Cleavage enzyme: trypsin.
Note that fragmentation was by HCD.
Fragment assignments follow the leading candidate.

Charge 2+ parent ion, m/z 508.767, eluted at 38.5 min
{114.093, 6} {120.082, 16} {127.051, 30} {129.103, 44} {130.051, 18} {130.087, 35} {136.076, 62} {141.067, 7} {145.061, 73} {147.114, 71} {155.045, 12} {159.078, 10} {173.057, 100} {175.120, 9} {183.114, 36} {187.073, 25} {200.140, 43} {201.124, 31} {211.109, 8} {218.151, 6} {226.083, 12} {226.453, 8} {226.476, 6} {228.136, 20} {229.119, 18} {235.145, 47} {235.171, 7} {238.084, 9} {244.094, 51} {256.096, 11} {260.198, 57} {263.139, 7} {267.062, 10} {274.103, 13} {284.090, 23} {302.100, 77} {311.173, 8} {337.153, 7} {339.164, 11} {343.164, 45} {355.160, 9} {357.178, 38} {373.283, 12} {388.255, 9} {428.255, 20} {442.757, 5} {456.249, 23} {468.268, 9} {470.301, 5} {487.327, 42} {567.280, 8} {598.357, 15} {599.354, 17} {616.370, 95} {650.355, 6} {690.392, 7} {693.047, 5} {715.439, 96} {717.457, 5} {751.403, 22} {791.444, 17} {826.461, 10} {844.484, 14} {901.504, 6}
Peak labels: 147.114 [y1 +K], 260.198 [y2 +L], 373.283 [y3 +I], 487.327 [y4 +N], 616.370 [y5 +E], 715.439 [y6 +V], 844.484 [y7 +E], 901.504 [y8 +G], 173.057 [b2 +DG], 302.100 [b3 +E], 129.103 [y1-H2O], 130.087 [y1-NH3], 470.301 [y4-NH3], 598.357 [y5-H2O], 155.045 [b2-H2O], 284.090 [b3-H2O], 145.061 [a2], 274.103 [a3], 159.078 [internal GE-CO], 187.073 [internal GE], 200.140 [internal NI-CO], 201.124 [internal EV-CO], 211.109 [internal EV-H2O], 226.083 [internal EN-H2O], 228.136 [internal NI], 229.119 [internal EV], 244.094 [internal EN], 343.164 [internal VEN], 357.178 [internal ENI], 456.249 [internal VENI]
Sequences that fit:
1) DGEVENILK (99%)
Modified residues: none; Elemental formula: C43H73N11O17; Theoretical neutral mass: 1015.5186 Da; Intensity explained: 70%; Cleavages seen: 8 of 8; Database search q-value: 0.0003